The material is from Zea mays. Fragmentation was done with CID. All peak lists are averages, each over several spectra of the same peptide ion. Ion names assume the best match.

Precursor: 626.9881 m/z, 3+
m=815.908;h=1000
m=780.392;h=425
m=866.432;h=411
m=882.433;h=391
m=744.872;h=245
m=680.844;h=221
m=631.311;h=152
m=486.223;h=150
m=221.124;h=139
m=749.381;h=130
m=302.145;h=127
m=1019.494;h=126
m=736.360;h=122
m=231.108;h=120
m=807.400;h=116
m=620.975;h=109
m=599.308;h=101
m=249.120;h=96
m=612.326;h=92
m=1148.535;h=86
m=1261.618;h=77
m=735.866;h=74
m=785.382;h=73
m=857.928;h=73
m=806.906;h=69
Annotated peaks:
- a(2), 221.124
- b(2)-18, 231.108
- b(2), 249.120
- b(3)-18, 302.145
- y(4), 486.223
- y(5), 599.308
- precursor-18^3+, 620.975
- y(10)^2+, 631.311
- y(11)^2+, 680.844
- y(12)-18^2+, 735.866
- y(12)-17^2+, 736.360
- y(12)^2+, 744.872
- y(13)^2+, 780.392
- y(6), 785.382
- y(14)-18^2+, 806.906
- y(14)-17^2+, 807.400
- y(14)^2+, 815.908
- y(15)^2+, 866.432
- y(7), 882.433
- y(8), 1019.494
- y(9), 1148.535
- y(10), 1261.618
Likeliest peptide: FTAAQVLEHPWLHDSK - 0.99
Modified residues: none
Formula: C87H127N23O24
Cleavages seen: 12 of 15
Order taken from the database: H13-K16